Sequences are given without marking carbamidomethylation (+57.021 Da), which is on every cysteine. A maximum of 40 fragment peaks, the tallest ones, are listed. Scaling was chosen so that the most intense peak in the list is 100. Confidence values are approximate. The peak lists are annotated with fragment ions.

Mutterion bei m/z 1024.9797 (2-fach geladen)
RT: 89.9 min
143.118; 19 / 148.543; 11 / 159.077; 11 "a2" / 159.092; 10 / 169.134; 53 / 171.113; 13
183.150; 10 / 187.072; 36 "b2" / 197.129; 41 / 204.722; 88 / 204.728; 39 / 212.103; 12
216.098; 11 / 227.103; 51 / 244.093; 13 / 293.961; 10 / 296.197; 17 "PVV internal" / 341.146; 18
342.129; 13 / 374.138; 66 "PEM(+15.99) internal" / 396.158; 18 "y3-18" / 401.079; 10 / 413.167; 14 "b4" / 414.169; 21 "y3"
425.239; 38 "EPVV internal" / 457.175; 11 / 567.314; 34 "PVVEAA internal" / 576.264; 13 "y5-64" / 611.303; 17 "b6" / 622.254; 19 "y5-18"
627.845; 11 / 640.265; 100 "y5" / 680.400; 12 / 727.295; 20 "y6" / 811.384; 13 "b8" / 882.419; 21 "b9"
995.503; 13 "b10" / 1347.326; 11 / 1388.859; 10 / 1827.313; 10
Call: DAEPVVEAALQQASPEM(+15.99)TF, near certain
Formula: C88H137N21O33S; Monoisotopic mass: 2047.9408 Da; Precursor error: +2.0 ppm; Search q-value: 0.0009; Specificity: one end was not made by the enzyme; Residues whose order the peaks leave open: D1-A2, E3-P4, E7-A8, Q11-A13, P15-E16, M17-F19

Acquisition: Protease: trypsin. MS instrument: Q Exactive.